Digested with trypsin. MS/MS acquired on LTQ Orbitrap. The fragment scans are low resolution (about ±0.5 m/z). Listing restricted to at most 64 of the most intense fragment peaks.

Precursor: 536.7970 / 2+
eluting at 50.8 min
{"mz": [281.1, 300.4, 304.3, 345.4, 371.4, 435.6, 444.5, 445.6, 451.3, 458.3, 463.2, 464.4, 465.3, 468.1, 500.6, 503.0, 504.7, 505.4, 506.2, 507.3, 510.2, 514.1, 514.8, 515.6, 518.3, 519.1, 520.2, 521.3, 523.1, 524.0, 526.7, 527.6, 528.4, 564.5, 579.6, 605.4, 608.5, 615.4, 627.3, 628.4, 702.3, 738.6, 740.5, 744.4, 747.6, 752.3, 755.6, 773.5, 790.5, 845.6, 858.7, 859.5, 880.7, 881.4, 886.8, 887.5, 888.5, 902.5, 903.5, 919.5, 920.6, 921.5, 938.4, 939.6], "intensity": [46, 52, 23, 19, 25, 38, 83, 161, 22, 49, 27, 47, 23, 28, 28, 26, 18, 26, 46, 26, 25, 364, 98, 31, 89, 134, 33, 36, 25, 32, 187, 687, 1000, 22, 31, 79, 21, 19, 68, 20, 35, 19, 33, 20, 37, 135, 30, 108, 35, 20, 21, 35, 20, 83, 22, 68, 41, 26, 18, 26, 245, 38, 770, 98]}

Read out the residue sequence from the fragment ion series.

Converting the precursor at m/z 536.7970 (2+) to neutral mass gives 1071.579 Da.

y series | from C-terminus | start H2O + H+ (19.018):
y 300.4: +281.4 = a gap of unknown composition
y 371.4: +71.0 = A
y 458.3: +86.9 = S
y 605.4: +147.1 = F
y 752.3: +146.9 = F
y 881.4: +129.1 = E
y 938.4: +57.0 = G
The last y ion falls 134.2 short of MH+, which corresponds to a gap of unknown composition

The b ions, taken from the N-terminus, build up from a proton (1.007):
b 615.4: +614.4 = a gap of unknown composition
b 702.3: +86.9 = S
b 773.5: +71.2 = A
b 920.6: +147.1 = F
Taking water and the last b ion from MH+ leaves 134.0 = a gap of unknown composition

Result: [134.2 Da]GEFFSAF[134.0 Da], incomplete where a mass is shown.

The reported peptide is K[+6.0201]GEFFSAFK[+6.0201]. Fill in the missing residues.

- K[+6.0201]: calculated 134.115, observed 134.2
- K[+6.0201]: calculated 134.115, observed 134.0
Calculated mass 1071.579 Da; observed 1071.579 Da.

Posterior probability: 99%
Peak assignments:
y8 938.4
precursor-H2O++ 527.6
b8 920.6
y6 752.3
b7 773.5
y7 881.4
y5 605.4
y2 300.4
y4 458.3
b6 702.3
b8-H2O 902.5
y3 371.4
b3-NH3 304.3
b4-NH3 451.3
b5 615.4